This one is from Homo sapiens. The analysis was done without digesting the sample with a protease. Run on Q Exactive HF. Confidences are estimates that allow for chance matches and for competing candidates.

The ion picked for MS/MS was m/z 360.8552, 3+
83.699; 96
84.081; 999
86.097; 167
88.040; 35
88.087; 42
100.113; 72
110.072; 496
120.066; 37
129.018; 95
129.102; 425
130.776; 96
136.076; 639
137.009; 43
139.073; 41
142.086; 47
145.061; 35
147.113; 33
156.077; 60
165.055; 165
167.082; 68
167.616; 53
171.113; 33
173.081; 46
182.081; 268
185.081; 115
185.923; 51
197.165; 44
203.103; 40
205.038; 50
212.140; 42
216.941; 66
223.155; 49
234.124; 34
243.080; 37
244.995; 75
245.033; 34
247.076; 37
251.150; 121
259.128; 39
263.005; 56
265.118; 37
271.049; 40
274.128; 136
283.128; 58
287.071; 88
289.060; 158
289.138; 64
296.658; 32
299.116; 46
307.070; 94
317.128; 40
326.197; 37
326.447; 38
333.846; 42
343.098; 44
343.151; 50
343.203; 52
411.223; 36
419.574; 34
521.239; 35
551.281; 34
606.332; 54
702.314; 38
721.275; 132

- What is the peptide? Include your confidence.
  KLHSGM(+15.99)KTY (prob. 0.99)

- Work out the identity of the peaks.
  84.081 immonium K-NH3 | 86.097 immonium L/I | 110.072 immonium H | 136.076 immonium Y | 182.081 y1+ | 265.118 y2-H2O+ | 283.128 y2+ | 343.151 y6-NH3++ | 411.223 y3+ | 551.281 y5-CH4SO+ | 606.332 b6-CH4SO+ | 702.314 y6+

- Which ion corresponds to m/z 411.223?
  You are looking at y3+ at m/z 411.223, which corresponds to the last 3 residues (KTY), charge 1+.